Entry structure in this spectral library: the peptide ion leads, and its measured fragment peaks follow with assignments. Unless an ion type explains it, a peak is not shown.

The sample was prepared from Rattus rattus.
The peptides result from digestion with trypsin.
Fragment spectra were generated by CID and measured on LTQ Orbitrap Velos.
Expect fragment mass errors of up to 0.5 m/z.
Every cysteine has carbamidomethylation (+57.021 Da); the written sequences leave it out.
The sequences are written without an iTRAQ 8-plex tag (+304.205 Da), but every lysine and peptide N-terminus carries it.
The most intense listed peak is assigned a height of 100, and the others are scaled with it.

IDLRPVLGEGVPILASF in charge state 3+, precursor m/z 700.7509
253.15	10	y2
437.38	3	y4
533.27	9	b2
629.41	11	y6-18
630.31	5	y6-18 iso1
647.39	30	y6
648.36	7	y6 iso1
727.74	100	b11(2+) or y14(2+)
776.18	8	b12(2+)
832.76	55	b13(2+)
889.10	30	b14(2+)
924.91	84	b15(2+)
959.50	12	b16-18(2+) or b16-17(2+)
968.36	16	b16(2+)
980.63	3	b6-18
Certainty: 99%